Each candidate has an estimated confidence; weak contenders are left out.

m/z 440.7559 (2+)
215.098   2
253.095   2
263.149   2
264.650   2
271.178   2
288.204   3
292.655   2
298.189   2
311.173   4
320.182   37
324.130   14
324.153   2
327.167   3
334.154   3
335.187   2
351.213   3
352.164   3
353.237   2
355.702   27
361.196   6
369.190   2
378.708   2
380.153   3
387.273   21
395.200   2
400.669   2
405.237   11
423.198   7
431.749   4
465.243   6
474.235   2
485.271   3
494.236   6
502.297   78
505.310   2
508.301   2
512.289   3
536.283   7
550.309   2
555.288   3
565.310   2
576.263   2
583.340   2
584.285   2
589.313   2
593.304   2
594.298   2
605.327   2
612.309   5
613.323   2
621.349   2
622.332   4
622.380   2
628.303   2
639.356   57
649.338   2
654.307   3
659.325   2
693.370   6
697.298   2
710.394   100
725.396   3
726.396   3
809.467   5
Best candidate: AVAHDVLR (prob. 99%)
PTMs: none
Monoisotopic mass: 879.4926 Da
Error: +5.2 ppm
Protein: AAA domain-containing protein (CE91St7_36950, A0A076IS36)
Protein positions: 294-301
Protein's organism: Phocaeicola dorei
Order not shown by the fragments: L7-R8
Ions assigned:
* 288.204 = y2
* 387.273 = y3
* 502.297 = y4
* 639.356 = y5
* 320.182 = y5²⁺
* 710.394 = y6
* 355.702 = y6²⁺
* 809.467 = y7
* 405.237 = y7²⁺
* 494.236 = b5
* 593.304 = b6
* 271.178 = y2-NH3
* 485.271 = y4-NH3
* 621.349 = y5-H2O
* 622.332 = y5-NH3
* 311.173 = y5-H2O²⁺
* 693.370 = y6-NH3
* 361.196 = b4-H2O
* 565.310 = a6
* 431.749 = precursor-H2O²⁺
* 253.095 = int. HD
* 324.130 = int. AHD
* 352.164 = int. HDV
* 423.198 = int. VAHD
* 465.243 = int. HDVL

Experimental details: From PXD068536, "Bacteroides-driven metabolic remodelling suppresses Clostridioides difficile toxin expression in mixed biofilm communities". In terms of species, the sample is from Phocaeicola dorei CL02T00C15. The study asks how Bacteroides species change Clostridioides difficile toxin expression in mixed biofilms. Proteomics compares Phocaeicola (Bacteroides) dorei biofilms grown alone with biofilms co-cultured with C. difficile, three biological replicates each. enzyme=trypsin. Spectra were acquired on timsTOF Pro.